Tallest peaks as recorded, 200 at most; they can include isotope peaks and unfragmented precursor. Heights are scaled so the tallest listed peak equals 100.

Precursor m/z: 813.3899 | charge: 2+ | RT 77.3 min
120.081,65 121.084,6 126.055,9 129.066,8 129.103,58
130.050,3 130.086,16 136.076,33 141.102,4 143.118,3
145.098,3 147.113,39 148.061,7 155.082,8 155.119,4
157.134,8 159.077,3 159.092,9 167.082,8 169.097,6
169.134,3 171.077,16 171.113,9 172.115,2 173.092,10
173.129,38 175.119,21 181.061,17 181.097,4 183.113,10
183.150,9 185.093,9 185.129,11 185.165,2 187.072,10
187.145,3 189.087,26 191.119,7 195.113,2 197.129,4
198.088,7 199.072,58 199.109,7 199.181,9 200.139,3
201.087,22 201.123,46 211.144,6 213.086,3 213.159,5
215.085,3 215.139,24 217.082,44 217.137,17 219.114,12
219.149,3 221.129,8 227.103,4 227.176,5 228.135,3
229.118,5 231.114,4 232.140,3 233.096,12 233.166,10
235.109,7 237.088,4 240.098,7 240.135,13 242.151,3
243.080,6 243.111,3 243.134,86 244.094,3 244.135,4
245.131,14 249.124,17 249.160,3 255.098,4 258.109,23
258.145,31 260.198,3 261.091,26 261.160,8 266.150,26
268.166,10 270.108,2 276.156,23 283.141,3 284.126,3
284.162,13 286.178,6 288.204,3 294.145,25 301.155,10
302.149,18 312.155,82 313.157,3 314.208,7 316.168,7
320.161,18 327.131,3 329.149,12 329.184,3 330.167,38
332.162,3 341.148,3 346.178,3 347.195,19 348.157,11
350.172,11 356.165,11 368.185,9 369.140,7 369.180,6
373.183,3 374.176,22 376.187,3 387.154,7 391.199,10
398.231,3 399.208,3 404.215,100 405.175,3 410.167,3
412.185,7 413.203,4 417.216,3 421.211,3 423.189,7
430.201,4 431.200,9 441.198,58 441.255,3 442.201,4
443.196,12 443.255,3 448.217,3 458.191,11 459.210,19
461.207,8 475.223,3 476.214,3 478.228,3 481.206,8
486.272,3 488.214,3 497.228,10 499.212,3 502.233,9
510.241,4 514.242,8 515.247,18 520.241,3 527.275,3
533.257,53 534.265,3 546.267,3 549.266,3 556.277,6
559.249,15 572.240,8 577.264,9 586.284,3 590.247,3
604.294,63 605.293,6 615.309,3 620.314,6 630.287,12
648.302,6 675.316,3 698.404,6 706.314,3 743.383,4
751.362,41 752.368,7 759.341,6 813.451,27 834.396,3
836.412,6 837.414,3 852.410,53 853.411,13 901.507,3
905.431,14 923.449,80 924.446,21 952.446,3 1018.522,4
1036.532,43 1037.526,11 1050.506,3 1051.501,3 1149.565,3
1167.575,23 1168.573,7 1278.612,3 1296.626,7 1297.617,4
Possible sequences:
* ESLEMLATFAEGAEK [firm]
Mods: none
Elemental formula: C70H112N16O26S
Monoisotopic mass: 1624.7654 Da
Precursor error: -0.1 ppm
Matched intensity: 71%
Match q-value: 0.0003
Neutral mass: 1624.765 Da
Order not shown by the fragments: E1-S2
Fragment matches:
- 404.215: y4
- 243.134: int LE
- 312.155: b3-H2O
- 923.449: y9
- 120.081: F immonium
- 604.294: y6
- 199.072: b2-H2O
- 129.103: y1-H2O
- 441.198: b4-H2O
- 533.257: y5
- 852.410: y8
- 201.123: int SL
- 217.082: b2
- 1036.532: y10
- 751.362: y7
- 147.113: y1
- 173.129: int SL-CO
- 330.167: b3
- 258.145: y2-H2O
- 261.091: int EM
- 189.087: a2
- 215.139: int LE-CO
- 1167.575: y11
- 276.156: y2
- 258.109: int AEG
- 201.087: int AE
- 374.176: int LEM
- 924.446: y9 13C
- 459.210: b4
- 347.195: y3
- 515.247: y5-H2O
- 302.149: int ATF-H2O
- 320.161: int ATF
- 217.137: int ML-CO
- 249.124: int TF
- 130.086: y1-NH3
- 245.131: int ML
- 905.431: y9-H2O
- 853.411: y8 13C
- 219.114: int FA
- 329.149: int AEGA
- 233.096: int EM-CO
- 356.165: int LEM-H2O
- 185.129: int LA
- 348.157: int FAE
- 391.199: int ATFA
- 268.166: int LAT-H2O
- 173.092: int AT
- 183.113: int SL-H2O
- 187.072: int EG
- 221.129: int TF-CO
- 129.066: int GA
- 572.240: b5-H2O
- 461.207: int SLEM
- 155.082: int AT-H2O
- 157.134: int LA-CO
- 191.119: int FA-CO
- 1296.626: y12
- 387.154: int EGAE
- 1168.573: y11 13C
- 316.168: int MLA
- 752.368: y7 13C
- 240.098: int AEG-H2O
- 605.293: y6 13C
- 286.178: int LAT
- 243.080: int EM-H2O
- 121.084: F immonium 13C
- 442.201: b4-H2O 13C
- 231.114: int TF-H2O
- 244.135: int LE 13C
- 1018.522: y10-H2O
- 405.175: int FAEG
- 534.265: y5 13C
- 1149.565: y11-H2O
- 586.284: y6-H2O
- 313.157: b3-H2O 13C
- 376.187: y7(2+)
- 1278.612: y12-H2O
- 834.396: y8-H2O
- 417.216: int MLAT
- 329.184: y3-H2O
- 159.077: int EG-CO
- 590.247: b5
- 145.098: int AT-CO

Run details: The peptides come from proteins digested with trypsin. Setup: Q Exactive, HCD.